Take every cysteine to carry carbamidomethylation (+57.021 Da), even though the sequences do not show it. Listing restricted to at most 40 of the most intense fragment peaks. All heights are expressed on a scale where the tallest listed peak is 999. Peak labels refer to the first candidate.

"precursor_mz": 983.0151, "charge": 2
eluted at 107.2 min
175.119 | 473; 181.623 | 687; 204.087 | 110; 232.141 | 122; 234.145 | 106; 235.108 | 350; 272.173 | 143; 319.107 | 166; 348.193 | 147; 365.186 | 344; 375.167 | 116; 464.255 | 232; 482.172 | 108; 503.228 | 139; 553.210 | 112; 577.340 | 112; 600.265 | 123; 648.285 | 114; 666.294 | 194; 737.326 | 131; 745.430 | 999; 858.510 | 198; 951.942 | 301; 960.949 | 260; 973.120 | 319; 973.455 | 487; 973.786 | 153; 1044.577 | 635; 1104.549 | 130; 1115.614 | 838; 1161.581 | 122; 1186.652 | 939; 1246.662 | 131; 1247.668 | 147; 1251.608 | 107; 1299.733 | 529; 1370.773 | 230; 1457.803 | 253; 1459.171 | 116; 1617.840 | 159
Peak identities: 234.145: y2 +SK | 365.186: y3 +M | 464.255: y4 +V | 577.340: y5 +L | 745.430: y7 +PA | 858.510: y8 +L | 1044.577: y10 +S[+27.9949]A | 1115.614: y11 +A | 1186.652: y12 +A | 1299.733: y13 +L | 1370.773: y14 +A | 1457.803: y15 +S | 1617.840: y16 +C | 235.108: b2 +YA | 348.193: b3 +I | 666.294: b6 +CSA | 648.285: b6-H2O | 319.107: internal CSA
Best match: YAICSALAAS[+27.9949]ALPALVMSK (0.90)
Modifications: formylation on S10; Chemical formula: C87H145N21O26S2; Mass error: +2.3 ppm

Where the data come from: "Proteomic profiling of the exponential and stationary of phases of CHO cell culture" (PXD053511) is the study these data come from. The sample comes from Cricetulus griseus. Sample conditions: strain: CHO-K1GS (non-antibody producing); material: cell pellet; medium: CD FortiCHO with 4 mM L-glutamine; treatment: cycloheximide before harvest; dose: 100 µg/ml for 5 min; time: 96 h (exponential phase). Digested with trypsin. Setup: Orbitrap Eclipse, HCD.